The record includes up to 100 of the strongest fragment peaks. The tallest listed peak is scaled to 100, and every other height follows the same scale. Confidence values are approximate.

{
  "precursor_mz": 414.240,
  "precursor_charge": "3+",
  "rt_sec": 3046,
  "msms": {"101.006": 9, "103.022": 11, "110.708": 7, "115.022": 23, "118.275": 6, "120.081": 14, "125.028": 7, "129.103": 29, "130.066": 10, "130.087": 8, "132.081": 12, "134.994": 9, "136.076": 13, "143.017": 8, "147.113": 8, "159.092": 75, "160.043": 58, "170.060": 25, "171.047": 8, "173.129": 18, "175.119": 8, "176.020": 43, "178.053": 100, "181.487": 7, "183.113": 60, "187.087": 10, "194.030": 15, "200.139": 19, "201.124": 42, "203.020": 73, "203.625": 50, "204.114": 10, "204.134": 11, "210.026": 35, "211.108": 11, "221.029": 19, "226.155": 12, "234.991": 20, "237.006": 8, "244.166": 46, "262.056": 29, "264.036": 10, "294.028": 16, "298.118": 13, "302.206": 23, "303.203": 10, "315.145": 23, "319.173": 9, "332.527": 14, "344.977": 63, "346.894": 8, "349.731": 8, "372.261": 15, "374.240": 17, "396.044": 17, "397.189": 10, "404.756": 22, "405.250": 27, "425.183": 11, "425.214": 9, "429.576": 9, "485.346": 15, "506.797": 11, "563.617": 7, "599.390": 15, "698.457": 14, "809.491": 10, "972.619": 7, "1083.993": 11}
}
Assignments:
| m/z | ion |
|---|---|
| 147.113 | y1 |
| 244.166 | y2 |
| 372.261 | y3 |
| 485.346 | y4 |
| 599.390 | y5 |
| 698.457 | y6 |
| 349.731 | y6²⁺ |
| 506.797 | y8²⁺ |
| 129.103 | y1-H2O |
| 130.087 | y1-NH3 |
| 226.155 | y2-H2O |
| 809.491 | y7-NH3 |
| 405.250 | y7-NH3²⁺ |
| 211.108 | b2-H2O |
| 397.189 | b3-H2O |
| 201.124 | a2 |
| 159.092 | Imm-W |
Peptide candidates:
#1 EVWQVNLKPK, firm, 99%
Modified residues: none
Molecular formula: C58H93N15O15
Calculated mass: 1239.6976 Da
Share of listed intensity explained: 25%
Backbone bonds with an ion: 7 of 9
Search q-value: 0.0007
Organism: Homo sapiens
Observed mass: 1239.698 Da

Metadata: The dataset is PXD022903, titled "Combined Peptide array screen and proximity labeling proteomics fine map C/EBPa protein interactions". Species sampled: Homo sapiens. Proteins were proteolysed with trypsin. Fragmentation = HCD.